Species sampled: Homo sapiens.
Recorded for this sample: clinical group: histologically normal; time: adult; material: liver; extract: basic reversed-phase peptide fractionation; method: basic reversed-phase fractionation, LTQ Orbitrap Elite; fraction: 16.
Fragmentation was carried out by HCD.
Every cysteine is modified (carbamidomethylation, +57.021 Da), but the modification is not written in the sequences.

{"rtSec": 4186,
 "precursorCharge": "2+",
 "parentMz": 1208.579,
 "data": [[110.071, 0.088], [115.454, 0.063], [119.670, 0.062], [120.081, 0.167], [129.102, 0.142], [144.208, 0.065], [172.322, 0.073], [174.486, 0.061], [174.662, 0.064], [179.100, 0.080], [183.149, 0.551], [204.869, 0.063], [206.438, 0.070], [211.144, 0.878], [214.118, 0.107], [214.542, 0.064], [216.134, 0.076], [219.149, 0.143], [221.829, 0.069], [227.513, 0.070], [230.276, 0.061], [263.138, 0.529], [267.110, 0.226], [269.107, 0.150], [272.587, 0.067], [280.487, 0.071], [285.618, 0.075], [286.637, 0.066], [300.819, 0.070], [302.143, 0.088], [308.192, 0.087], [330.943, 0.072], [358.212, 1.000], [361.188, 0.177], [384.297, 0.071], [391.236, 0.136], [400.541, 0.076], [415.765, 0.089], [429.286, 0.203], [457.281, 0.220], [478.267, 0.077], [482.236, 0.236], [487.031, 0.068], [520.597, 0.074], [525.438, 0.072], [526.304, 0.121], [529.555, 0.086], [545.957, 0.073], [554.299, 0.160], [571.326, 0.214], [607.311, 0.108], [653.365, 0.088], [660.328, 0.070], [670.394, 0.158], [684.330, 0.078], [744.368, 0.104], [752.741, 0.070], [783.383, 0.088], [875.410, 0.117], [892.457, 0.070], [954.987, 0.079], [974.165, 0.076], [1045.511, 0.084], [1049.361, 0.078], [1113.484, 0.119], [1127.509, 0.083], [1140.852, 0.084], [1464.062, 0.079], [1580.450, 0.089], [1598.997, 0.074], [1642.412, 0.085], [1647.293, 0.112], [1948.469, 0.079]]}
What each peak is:
263.138,y2
391.236,y3
478.267,y4
607.311,y5
744.368,y6
875.410,y7
1045.511,y9
211.144,b2
358.212,b3
457.281,b4
571.326,b5
670.394,b6
554.299,b5-17
653.365,b6-17
183.149,a2
429.286,a4
214.118,int(VN)
216.134,int(SK)
267.110,int(HE)
269.107,int(MH)
361.188,int(FVN)
482.236,int(HESK)
110.071,imm(H)
120.081,imm(F)
Leading candidate: PLFVNVNDQTNEGIMHESKPF
Match probability: 0.99
Close rivals: none in contention
Mods: none
Molecular formula: C107H162N28O34S
Cleavages seen: 12 of 20
Protein's organism: Homo sapiens
Precursor neutral mass: 2415.143 Da
Stretches of unproven order: P1-L2, N7-E12, G13-I14, P20-F21